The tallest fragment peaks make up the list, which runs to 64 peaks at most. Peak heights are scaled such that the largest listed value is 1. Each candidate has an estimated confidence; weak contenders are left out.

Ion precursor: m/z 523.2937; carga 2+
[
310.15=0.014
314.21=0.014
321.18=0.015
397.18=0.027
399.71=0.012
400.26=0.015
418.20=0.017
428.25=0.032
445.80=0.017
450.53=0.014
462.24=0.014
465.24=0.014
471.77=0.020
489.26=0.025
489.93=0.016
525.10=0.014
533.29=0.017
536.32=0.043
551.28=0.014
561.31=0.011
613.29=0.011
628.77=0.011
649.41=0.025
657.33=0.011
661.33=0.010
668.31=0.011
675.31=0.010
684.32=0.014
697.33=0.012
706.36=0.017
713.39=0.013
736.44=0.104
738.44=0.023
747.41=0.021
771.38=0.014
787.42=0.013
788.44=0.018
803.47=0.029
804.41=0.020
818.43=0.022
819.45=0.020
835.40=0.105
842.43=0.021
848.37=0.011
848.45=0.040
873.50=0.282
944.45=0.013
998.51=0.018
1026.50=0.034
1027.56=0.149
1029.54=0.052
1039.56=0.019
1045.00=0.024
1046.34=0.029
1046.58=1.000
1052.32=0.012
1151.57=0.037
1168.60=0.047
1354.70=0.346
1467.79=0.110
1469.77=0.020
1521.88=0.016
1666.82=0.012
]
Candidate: TAHSLFK[hydroxyisobutyryl]R (prob. 90%)
Formula: C47H76N14O13 | Calculated monoisotopic mass: 1044.5716 Da | Bond coverage: 5 of 7 | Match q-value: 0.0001 | Protein match: Exportin-2 (Cse1l, Q9ERK4) | Location: 152-159 | Order not shown by the fragments: T1-A2, K7-R8
Peak identities: 310.15 = b3 | 397.18 = b4 | 428.25 = y6-H2O++ | 536.32 = y3 | 649.41 = y4 | 657.33 = b6 | 736.44 = y5 | 873.50 = y6

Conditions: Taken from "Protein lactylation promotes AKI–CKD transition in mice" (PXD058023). Source organism: Mus musculus. Sample details: material: kidney. Protease for the digest: trypsin. These spectra were measured on timsTOF Pro. Fragment m/z values are singly charged equivalents where a charge could be assigned, and as recorded otherwise.